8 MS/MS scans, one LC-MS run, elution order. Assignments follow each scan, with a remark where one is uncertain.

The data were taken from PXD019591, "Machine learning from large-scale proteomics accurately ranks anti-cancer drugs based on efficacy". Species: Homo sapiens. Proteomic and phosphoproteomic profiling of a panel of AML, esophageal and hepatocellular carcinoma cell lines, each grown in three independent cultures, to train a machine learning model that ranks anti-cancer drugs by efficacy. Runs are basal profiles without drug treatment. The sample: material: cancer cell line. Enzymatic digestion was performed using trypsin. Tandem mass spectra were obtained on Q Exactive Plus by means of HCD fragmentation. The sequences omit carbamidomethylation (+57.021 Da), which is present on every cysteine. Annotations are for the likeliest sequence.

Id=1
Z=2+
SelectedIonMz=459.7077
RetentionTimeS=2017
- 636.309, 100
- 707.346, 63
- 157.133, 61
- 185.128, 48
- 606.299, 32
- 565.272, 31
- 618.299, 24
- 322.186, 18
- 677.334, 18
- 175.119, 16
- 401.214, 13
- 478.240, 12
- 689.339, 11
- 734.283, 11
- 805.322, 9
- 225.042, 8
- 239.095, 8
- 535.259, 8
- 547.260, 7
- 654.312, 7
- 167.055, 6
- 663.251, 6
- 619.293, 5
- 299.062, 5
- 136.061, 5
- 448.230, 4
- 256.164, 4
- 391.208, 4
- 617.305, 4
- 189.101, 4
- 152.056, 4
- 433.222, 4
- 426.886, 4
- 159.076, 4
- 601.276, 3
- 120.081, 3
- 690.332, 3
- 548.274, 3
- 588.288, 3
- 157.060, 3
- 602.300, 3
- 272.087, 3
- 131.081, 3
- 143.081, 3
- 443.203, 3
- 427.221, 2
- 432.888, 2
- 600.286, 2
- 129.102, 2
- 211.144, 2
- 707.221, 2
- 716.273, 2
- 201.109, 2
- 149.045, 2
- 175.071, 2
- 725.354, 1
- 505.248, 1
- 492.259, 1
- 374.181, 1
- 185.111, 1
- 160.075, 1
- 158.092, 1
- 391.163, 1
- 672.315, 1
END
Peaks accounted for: imm. F at 120.081 | int(AS-CO) at 131.081 | int(AA) at 143.081 | int(SS-H2O) at 157.060 | a2 at 157.133 | y1-NH3 at 158.092 | int(AS) at 159.076 | int(SS) at 175.071 | y1 at 175.119 | b2 at 185.128 | b3 at 256.164 | y2 at 322.186 | y3-H3PO4 at 391.208 | y4-H3PO4 at 478.240 | y5-H3PO4 at 565.272 | y6-H3PO4 at 636.309 | y5 at 663.251 | y7-H3PO4 at 707.346 | y6-H2O at 716.273 | y6 at 734.283 | y7 at 805.322
Peptide matches:
* IAASSS[+79.9663]FR, probability 85%
* IAASS[+79.9663]SFR, probability 10%
Localization is not certain.
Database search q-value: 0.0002

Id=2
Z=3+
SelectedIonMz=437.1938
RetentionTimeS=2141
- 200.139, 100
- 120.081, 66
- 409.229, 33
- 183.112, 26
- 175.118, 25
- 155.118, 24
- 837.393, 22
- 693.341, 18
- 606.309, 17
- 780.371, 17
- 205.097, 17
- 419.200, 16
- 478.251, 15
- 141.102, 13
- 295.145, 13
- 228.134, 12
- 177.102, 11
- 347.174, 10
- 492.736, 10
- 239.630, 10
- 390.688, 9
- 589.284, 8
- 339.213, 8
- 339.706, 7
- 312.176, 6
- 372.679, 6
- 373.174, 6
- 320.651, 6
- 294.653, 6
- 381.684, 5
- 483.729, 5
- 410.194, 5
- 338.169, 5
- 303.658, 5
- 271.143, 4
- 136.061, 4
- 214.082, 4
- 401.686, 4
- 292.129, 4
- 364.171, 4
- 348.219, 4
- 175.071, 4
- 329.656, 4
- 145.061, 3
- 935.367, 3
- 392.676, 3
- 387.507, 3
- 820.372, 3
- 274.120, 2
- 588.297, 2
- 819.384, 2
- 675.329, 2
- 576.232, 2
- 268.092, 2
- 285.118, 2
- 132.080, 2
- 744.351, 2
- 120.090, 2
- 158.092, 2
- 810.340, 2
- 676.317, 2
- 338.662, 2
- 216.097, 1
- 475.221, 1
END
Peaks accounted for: imm. F at 120.081 | int(GS) at 145.061 | y1-NH3 at 158.092 | int(SS) at 175.071 | y1 at 175.118 | int(FG-CO) at 177.102 | a2 at 200.139 | int(FG) at 205.097 | int(SQ) at 216.097 | b2 at 228.134 | y4-H3PO4 2+ at 239.630 | int(FGS-H2O) at 274.120 | int(FGS) at 292.129 | y5-H3PO4 2+ at 303.658 | y2 at 312.176 | y6-H3PO4 2+ at 347.174 | y7-H3PO4 2+ at 390.688 | y3 at 409.229 | y8-H3PO4 2+ at 419.200 | y4-H3PO4 at 478.251 | y9-H3PO4 2+ at 492.736 | y4 at 576.232 | y5-H3PO4 at 606.309 | y6-H3PO4 at 693.341 | y7-H3PO4 at 780.371 | y8-H3PO4 at 837.393 | y8 at 935.367
Peptide matches:
* NIFGSSQS[+79.9663]PHR, probability 99%
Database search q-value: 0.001

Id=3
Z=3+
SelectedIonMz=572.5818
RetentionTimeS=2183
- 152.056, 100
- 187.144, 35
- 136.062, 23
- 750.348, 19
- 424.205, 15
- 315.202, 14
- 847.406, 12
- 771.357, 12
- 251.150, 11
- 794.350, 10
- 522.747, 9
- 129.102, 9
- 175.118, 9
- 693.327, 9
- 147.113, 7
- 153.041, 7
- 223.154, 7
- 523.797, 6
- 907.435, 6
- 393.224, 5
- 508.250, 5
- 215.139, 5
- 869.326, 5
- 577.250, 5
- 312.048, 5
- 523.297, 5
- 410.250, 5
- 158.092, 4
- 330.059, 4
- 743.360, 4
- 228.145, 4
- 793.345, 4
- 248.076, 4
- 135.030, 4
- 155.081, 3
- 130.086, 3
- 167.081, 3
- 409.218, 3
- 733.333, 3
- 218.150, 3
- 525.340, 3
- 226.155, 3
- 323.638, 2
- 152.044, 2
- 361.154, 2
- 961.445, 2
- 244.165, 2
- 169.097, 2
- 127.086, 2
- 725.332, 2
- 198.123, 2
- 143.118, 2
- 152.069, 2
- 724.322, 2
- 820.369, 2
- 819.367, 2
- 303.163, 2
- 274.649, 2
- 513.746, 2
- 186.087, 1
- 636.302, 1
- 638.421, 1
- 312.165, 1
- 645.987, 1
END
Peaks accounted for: y1-NH3 at 158.092 | y1 at 175.118 | b2 at 228.145 | int(LSC) at 361.154 | y3 at 393.224 | b4-H3PO4 at 410.250 | y8 2+ at 424.205 | y4 at 508.250 | b5-H2O at 577.250 | y5 at 636.302 | y6 at 693.327 | y7-NH3 at 733.333 | y7 at 750.348 | b8-H3PO4 at 771.357 | y8 at 847.406 | b8 at 869.326 | y10 at 961.445
Peptide matches:
* RAS[+79.9663]LSCGGPGGQDFAR, probability 95%

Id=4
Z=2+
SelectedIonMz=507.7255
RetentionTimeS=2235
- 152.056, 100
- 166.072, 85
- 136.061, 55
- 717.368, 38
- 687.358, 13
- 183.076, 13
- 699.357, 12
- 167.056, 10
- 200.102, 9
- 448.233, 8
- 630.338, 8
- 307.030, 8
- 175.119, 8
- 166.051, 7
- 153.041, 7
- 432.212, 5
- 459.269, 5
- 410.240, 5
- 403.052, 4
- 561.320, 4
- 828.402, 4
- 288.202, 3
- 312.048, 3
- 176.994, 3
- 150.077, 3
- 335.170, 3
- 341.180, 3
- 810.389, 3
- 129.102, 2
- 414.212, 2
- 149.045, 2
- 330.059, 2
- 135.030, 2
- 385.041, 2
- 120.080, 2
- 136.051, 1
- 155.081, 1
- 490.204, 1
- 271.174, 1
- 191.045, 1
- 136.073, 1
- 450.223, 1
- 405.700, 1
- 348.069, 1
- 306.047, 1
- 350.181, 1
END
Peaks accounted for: y1 at 175.119 | b2-NH3 at 183.076 | b2 at 200.102 | y2-NH3 at 271.174 | y2 at 288.202 | y3 at 448.233 | y4 at 561.320 | y5-H3PO4 at 630.338 | y6-H3PO4 at 717.368
Peptide matches:
* AQSS[+79.9663]LCLR, probability 75%
* AQS[+79.9663]SLCLR, probability 20%
Localization is not certain.

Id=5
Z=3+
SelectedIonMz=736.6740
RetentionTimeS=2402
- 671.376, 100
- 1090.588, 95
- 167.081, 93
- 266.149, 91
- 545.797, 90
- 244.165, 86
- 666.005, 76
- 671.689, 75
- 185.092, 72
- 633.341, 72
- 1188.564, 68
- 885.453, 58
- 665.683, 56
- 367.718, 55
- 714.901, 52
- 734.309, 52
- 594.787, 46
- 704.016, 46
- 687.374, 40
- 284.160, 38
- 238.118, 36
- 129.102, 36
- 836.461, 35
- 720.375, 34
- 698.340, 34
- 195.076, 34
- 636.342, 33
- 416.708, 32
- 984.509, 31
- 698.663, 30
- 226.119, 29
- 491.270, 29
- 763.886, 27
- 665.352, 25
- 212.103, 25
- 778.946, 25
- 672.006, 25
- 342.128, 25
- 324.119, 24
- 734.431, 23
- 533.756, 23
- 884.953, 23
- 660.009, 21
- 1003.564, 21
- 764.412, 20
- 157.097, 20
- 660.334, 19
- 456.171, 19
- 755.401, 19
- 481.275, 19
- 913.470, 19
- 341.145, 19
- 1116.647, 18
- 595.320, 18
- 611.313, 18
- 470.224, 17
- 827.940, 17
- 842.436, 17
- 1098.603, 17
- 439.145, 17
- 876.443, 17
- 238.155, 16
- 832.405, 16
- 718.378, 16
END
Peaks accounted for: y1-H2O at 129.102 | y3-H3PO4 2+ at 157.097 | b2-NH3 at 195.076 | b2 at 212.103 | y2 at 244.165 | b3-NH3 at 324.119 | b3 at 341.145 | int(PED) at 342.128 | y7-H3PO4 2+ at 367.718 | y7 2+ at 416.708 | b4-NH3 at 439.145 | b4 at 456.171 | int(PEDK) at 470.224 | y5-H3PO4 at 481.275 | y18 3+ at 698.663 | p-H3PO4 3+ at 704.016 | y13-H3PO4 2+ at 720.375 | y7-H3PO4 at 734.431 | y14-H3PO4 2+ at 763.886 | y15-H3PO4 2+ at 827.940 | y7 at 832.405 | y16-H3PO4 2+ at 885.453
Peptide matches:
* NPEDKSPQLSLS[+79.9663]PRPAS[+79.9663]PK, probability 95%

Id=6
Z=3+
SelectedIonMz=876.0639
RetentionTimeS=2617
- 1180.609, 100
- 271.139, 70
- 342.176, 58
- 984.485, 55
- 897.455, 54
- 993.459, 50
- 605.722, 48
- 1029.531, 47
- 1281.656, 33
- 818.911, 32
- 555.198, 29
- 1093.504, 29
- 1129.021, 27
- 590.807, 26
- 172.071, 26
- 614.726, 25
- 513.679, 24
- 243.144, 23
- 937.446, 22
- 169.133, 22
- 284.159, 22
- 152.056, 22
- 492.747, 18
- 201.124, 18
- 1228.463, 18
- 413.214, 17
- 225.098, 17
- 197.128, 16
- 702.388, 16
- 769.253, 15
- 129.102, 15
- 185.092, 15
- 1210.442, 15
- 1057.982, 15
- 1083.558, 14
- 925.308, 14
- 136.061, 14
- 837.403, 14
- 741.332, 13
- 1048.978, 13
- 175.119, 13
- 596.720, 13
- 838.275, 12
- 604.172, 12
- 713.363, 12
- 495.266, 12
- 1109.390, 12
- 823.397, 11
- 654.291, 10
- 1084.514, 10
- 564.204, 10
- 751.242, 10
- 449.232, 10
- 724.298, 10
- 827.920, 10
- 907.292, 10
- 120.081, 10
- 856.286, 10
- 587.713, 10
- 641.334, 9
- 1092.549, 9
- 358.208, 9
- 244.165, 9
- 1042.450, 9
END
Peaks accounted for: imm. F at 120.081 | y1-H2O at 129.102 | b2 at 225.098 | y2 at 244.165 | int(PVS) at 284.159 | y3 at 358.208 | y8 2+ at 449.232 | y9 2+ at 492.747 | y4 at 495.266 | b9-H2O 2+ at 513.679 | b10-H2O 2+ at 564.204 | y11 2+ at 590.807 | b5-H2O at 604.172 | b11-H2O 2+ at 614.726 | y12 2+ at 641.334 | b6-H2O at 751.242 | b6 at 769.253 | b7-H2O at 838.275 | b7 at 856.286 | y8 at 897.455 | b8-H2O at 925.308 | y9 at 984.485 | y10 at 1083.558 | y11 at 1180.609 | y12 at 1281.656
Peptide matches:
* HSS[+79.9663]ETFSSTTTVTPVSPSFAHNPK, probability 80%
* HSSET[+79.9663]FSSTTTVTPVSPSFAHNPK, probability 10%
* HS[+79.9663]SETFSSTTTVTPVSPSFAHNPK, probability 5%
Localization is not certain.

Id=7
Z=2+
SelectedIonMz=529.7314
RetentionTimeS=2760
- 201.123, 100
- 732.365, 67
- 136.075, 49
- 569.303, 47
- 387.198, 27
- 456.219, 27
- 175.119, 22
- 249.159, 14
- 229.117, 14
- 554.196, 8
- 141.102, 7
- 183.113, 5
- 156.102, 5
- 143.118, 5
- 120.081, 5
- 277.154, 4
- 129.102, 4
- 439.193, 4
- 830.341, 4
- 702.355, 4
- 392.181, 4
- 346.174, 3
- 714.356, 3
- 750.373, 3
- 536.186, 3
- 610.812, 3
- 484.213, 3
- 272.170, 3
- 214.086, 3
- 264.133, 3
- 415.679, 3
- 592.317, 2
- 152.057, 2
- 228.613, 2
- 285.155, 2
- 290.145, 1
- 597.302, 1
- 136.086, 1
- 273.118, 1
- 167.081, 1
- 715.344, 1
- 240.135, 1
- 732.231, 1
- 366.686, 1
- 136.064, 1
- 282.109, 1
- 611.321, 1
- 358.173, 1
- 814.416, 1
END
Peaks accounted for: imm. Y at 136.075 | y1 at 175.119 | a2 at 201.123 | y4-H3PO4 2+ at 228.613 | b2 at 229.117 | int(IY-CO) at 249.159 | y2-NH3 at 273.118 | int(IY) at 277.154 | y5-H3PO4 2+ at 285.155 | y2 at 290.145 | y6-H3PO4 2+ at 366.686 | y3 at 387.198 | b3 at 392.181 | y6 2+ at 415.679 | y4-H3PO4 at 456.219 | y4-H2O at 536.186 | y4 at 554.196 | y5-H3PO4 at 569.303 | y6-H3PO4 at 732.365 | y6 at 830.341
Peptide matches:
* DIYLS[+79.9663]PDR, probability 90%

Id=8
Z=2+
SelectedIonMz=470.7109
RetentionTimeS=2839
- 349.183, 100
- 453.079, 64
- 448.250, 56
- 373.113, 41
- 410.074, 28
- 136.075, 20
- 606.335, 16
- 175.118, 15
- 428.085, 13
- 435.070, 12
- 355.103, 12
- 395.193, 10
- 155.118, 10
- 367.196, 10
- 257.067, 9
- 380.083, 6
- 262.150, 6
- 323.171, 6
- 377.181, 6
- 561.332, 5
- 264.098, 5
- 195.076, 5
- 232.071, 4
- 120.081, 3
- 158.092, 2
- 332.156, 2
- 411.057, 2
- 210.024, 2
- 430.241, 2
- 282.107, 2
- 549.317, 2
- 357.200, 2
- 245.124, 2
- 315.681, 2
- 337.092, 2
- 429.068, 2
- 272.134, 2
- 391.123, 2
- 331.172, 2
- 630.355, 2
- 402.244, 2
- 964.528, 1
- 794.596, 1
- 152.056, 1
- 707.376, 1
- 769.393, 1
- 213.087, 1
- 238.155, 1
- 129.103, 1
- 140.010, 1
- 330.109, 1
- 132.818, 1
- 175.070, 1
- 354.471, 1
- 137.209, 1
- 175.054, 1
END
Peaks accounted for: y1-NH3 at 158.092 | int(SS) at 175.070 | y1 at 175.118 | b2-H2O at 195.076 | b2 at 213.087 | y2-NH3 at 245.124 | y2 at 262.150 | b3-H3PO4 at 282.107 | y6-H3PO4 2+ at 315.681 | y3-H2O at 331.172 | y3-NH3 at 332.156 | y3 at 349.183 | b3 at 380.083 | b4-H3PO4 at 395.193 | y4-H2O at 430.241 | y4 at 448.250 | y5 at 561.332 | y6-H3PO4 at 630.355
Peptide matches:
* [-17.0265]-QTS[+79.9663]LVSSR, probability 98%
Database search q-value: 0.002